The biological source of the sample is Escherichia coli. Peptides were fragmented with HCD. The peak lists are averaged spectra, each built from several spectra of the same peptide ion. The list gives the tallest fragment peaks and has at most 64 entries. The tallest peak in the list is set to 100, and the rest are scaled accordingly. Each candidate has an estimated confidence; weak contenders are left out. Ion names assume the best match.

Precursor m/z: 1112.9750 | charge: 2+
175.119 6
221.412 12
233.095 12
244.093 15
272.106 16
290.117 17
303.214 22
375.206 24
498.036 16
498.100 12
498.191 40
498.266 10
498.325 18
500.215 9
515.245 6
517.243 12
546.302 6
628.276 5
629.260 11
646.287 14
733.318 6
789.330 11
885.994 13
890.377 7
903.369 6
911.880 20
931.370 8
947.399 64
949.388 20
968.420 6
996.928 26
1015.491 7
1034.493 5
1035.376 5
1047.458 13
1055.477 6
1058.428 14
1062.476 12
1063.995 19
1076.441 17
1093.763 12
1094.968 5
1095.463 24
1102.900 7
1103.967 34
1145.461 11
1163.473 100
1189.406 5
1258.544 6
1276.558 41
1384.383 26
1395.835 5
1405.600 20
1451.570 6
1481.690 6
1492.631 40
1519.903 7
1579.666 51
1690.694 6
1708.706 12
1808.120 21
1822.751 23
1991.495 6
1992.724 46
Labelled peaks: 303.214 y2 | 546.302 y4 | 789.330 y5 | 890.377 y6 | 947.399 y7 | 1076.441 y8 | 1163.473 y9 | 1276.558 y10 | 1405.600 y11 | 1492.631 y12 | 1579.666 y13 | 1708.706 y14 | 1822.751 y15 | 911.880 y15^2 | 968.420 y16^2 | 996.928 y17^2 | 1047.458 y18^2 | 233.095 b2 | 290.117 b3 | 517.243 b5 | 646.287 b6 | 733.318 b7 | 949.388 b9 | 1062.476 b10 | 1058.428 y8-H2O | 1145.461 y9-H2O | 1258.544 y10-H2O | 1690.694 y14-H2O | 903.369 y15-NH3^2 | 272.106 b3-H2O | 500.215 b5-NH3 | 628.276 b6-H2O | 629.260 b6-NH3 | 1034.493 a10 | 1063.995 precursor-H3PO4^2 | 1103.967 precursor-H2O^2 | 244.093 internal NE
Peptide: MTGLNESSEISEGTY[Phospho]NERK
Confidence: almost certain
Also possible: none
Chemical formula: C87H142N25O39PS
Matched intensity: 67%
From protein: Protein TrbJ (trbJ, P18353)
Protein positions: 95-113
Species: Escherichia coli
Order taken from the database: N16-E17, R18-K19